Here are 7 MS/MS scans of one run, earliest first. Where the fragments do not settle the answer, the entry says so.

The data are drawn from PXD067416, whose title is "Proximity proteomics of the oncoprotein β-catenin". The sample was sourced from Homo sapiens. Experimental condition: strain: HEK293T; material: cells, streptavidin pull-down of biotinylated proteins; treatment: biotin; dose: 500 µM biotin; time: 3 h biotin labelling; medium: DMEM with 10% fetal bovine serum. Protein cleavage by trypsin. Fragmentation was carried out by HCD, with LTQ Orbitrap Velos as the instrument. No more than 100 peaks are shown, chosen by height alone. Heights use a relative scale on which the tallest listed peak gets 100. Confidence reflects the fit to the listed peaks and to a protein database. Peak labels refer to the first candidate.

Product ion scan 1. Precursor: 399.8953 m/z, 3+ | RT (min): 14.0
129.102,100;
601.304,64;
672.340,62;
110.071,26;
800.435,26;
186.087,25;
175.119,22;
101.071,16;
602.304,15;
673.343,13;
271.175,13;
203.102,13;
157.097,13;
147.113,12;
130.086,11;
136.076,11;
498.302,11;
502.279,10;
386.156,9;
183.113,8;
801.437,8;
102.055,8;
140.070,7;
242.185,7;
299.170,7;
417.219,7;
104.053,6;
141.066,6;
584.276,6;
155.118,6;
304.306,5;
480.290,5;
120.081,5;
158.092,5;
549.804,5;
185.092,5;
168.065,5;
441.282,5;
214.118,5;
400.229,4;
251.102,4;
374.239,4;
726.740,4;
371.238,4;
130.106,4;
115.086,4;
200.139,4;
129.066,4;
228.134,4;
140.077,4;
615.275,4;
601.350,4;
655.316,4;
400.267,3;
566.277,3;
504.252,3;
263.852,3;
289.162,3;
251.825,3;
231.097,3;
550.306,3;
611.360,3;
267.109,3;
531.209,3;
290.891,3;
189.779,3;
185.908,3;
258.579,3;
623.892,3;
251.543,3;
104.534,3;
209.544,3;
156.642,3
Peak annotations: y1 +R 175.12; y2 +N 289.16; y3 +Q 417.22; y4 +S 504.25; y5 +P 601.30; y6 +A 672.34; y7 +K 800.44; y11^2+ 549.80; b2 +VG 157.10; b3 +G 214.12; y1-NH3 158.09; y5-NH3 584.28; y6-NH3 655.32; a2 129.10; internal GA 129.07; internal PS 185.09; internal GGA 186.09; internal KA 200.14; internal LK 242.19; internal GGAL 299.17; Q immonium 101.07; a2 iso1 130.11; y11^2+ iso1 550.31; y5 iso1 602.30; y6 iso1 673.34; y7 iso1 801.44
Proposed peptide: VGGALKAPSQNR
How sure: 0.99
Calculated mass: 1196.6626 Da; Error: +1.3 ppm; Organism: Homo sapiens

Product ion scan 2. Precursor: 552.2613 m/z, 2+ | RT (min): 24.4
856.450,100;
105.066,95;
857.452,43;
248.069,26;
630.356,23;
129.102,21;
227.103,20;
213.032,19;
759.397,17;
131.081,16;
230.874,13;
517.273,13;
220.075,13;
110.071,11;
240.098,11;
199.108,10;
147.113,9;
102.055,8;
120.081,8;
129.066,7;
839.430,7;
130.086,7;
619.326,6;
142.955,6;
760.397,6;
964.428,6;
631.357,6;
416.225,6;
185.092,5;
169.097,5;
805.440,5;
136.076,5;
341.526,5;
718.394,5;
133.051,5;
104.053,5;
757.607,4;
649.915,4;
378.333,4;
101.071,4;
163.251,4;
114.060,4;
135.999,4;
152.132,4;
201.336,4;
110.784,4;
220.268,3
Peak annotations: y4 416.23; y5 +T 517.27; y6 +L 630.36; y7 +E 759.40; y8 +P 856.45; b2 +SC(+57.02) 248.07; y8-NH3 839.43; a2 220.08; E immonium 102.06; y6 iso1 631.36; y7 iso1 760.40; y8 iso1 857.45
Proposed peptide: SC(+57.02)PELTSGPR
How sure: 0.99
Calculated mass: 1102.5077 Da; Error: +0.3 ppm; Organism: Homo sapiens

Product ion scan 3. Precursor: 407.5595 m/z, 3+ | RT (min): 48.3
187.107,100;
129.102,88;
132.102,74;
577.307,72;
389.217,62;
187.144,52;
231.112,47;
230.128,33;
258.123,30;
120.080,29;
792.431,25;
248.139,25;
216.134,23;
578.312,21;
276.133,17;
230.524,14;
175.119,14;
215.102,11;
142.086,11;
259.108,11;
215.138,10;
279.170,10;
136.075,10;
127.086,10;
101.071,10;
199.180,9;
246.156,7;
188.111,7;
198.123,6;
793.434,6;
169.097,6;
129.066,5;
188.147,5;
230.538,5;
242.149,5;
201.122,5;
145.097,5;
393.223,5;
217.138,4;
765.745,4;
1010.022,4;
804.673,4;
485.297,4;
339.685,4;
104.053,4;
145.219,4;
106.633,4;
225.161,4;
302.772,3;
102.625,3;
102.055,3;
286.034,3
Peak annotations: y1 +R 175.12; y2 +A 246.16; y3 +F 393.22; y5 +PS 577.31; y7 +SK 792.43; b2 +DV 215.10; a2 187.11; F immonium 120.08; a2 iso1 188.11; y5 iso1 578.31; y7 iso1 793.43
Proposed peptide: DVTLSKPSFAR
How sure: 0.99
Calculated mass: 1219.6561 Da; Error: +0.5 ppm; Organism: Homo sapiens

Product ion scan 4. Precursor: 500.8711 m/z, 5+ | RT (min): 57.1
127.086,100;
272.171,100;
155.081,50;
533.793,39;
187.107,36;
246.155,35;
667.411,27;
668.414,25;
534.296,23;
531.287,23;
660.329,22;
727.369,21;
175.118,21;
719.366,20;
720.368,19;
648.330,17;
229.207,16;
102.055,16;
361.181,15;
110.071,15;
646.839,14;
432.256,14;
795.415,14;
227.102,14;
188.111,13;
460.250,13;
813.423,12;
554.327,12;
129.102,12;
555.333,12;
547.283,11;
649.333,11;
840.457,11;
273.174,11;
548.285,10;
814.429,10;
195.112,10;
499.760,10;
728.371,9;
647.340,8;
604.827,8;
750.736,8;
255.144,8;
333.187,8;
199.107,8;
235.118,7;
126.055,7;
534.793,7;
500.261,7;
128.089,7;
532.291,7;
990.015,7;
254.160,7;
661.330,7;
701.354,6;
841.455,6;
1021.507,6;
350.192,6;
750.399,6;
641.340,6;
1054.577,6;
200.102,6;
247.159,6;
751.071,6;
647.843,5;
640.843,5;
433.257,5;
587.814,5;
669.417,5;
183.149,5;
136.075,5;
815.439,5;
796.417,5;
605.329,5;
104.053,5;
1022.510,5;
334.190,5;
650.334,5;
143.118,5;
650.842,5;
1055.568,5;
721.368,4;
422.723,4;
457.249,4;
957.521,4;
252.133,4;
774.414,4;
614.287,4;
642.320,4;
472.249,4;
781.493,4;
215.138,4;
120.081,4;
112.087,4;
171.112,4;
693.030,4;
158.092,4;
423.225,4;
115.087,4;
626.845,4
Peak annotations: y1 +R 175.12; y2 +P 272.17; y4 +AE 472.25; y7 +PLM 813.42; y9^2+ +PR 533.79; y11^2+ +PE 646.84; y20^3+ 750.40; b2 +GP 155.08; b3 +P 252.13; b12^2+ 604.83; y1-NH3 158.09; y2-H2O 254.16; y2-NH3 255.14; y7-H2O 795.42; a2 127.09; internal PP 195.11; internal PE-CO 199.11; internal PE 227.10; internal PH 235.12; E immonium 102.06; M immonium 104.05; H immonium 110.07; R-NH3 immonium 112.09; a2 iso1 128.09; y2 iso1 273.17; y9^2+ iso1 534.30; y9^2+ iso2 534.79; b12^2+ iso1 605.33; y11^2+ iso1 647.34; y11^2+ iso2 647.84; y20^3+ iso1 750.74; y20^3+ iso2 751.07; y7-H2O iso1 796.42; y7 iso1 814.43; y7 iso2 815.44
Proposed peptide: GPPPHELRGGPLPEPRPLMAEPR
How sure: 0.90
Calculated mass: 2499.3169 Da; Error: +0.9 ppm; Organism: Homo sapiens
Apparently also in the isolation window: SGKAPILIATDVASR, charge 3, m/z 500.29; its peaks: y3 333.19; y4 432.26; y5 547.28; b6 554.33; y6 648.33; b7 667.41; y7 719.37

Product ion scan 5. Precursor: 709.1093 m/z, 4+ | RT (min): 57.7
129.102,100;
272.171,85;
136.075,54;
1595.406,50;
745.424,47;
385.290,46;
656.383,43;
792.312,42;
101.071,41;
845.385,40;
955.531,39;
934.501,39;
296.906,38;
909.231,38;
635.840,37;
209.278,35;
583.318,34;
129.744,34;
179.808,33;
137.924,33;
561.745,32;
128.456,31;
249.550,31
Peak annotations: y2 +PR 272.17; y5 +QQK 656.38; y8 +DLA 955.53; b2^2+ +KK 129.10; b3 +K 385.29; Q immonium 101.07; Y immonium 136.08
Proposed peptide: KKKPDYLPYAEDESVDDLAQQKPR
How sure: 0.60

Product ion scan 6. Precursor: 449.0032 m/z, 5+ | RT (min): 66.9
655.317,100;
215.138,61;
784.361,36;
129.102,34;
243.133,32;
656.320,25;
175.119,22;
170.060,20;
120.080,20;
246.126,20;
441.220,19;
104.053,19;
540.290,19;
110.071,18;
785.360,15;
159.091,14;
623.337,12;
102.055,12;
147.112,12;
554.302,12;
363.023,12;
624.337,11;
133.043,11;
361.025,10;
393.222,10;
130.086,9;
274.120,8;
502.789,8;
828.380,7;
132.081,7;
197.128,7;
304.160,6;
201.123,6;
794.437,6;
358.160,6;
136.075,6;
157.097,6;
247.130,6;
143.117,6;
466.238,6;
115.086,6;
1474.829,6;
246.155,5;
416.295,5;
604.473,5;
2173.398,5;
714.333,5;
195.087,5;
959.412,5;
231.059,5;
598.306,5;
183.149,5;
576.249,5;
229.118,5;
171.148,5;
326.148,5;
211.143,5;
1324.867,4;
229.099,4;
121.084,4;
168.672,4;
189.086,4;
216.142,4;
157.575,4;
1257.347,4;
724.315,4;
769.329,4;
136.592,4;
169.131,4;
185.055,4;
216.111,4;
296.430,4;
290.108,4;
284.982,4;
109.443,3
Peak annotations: y1 +R 175.12; y2 +E 304.16; y3 +H 441.22; y4 +L 554.30; y5 +C(+57.02) 714.33; y6 +N 828.38; y7 +M 959.41; b2 +ID 229.12; b10-H2O^2+ 576.25; a2 201.12; E immonium 102.06; M immonium 104.05; H immonium 110.07; C(cam) immonium 133.04
Proposed peptide: IDDGHRLC(+57.02)SDLMNC(+57.02)LHER
How sure: 0.90
Calculated mass: 2239.9885 Da; Error: -4.0 ppm; Organism: Homo sapiens

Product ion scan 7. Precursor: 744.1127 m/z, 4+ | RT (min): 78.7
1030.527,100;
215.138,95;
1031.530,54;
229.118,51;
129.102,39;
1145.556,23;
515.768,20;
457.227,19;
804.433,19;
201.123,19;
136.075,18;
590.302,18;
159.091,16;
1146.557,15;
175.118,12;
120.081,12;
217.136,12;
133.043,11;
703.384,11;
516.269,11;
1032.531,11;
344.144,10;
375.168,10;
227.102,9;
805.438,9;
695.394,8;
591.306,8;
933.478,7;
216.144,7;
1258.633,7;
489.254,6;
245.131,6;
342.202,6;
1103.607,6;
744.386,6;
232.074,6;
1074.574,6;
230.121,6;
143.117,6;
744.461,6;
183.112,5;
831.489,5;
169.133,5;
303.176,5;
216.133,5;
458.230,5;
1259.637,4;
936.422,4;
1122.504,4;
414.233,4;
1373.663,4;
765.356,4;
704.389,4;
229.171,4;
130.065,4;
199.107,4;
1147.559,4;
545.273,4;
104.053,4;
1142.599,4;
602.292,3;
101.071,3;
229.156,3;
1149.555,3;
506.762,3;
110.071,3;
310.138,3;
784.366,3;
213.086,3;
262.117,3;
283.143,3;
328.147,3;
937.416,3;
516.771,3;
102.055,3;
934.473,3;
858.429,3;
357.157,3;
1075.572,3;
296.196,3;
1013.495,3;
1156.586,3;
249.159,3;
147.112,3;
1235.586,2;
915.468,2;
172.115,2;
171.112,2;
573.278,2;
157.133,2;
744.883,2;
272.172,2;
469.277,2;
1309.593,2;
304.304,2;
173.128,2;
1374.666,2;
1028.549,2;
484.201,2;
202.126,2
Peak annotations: y2 +PV 215.14; y3 +C(+57.02) 375.17; b2 +GL 171.11; b4 +KD 414.23; b5 +M 545.27; b6 +G 602.29; b7 +Y 765.36; b9 +GN 936.42; b10 +W 1122.50; b11 +I 1235.59; y3-H2O 357.16; b4-NH3^2+ 199.11; a2 143.12; internal PQEE 484.20; Q immonium 101.07; E immonium 102.06; M immonium 104.05; F immonium 120.08; C(cam) immonium 133.04; Y immonium 136.08; W immonium 159.09; y2 iso1 216.14
Proposed peptide: GLKDMGYGNWISKPQEEKNFYLC(+57.02)PV
How sure: 0.90
Calculated mass: 2972.4201 Da; Error: +0.5 ppm; Organism: Homo sapiens
Apparently also in the isolation window: LDIDPETITWQR, charge 2, m/z 743.88; its peaks: y1 175.12; b2 229.12; y2 303.18; b3 342.20; b4 457.23; y3 489.25; y4 590.30; y5 703.38; b7 784.37; y6 804.43; y7 933.48; y8 1030.53; y9 1145.56; y10 1258.63; y11 1373.66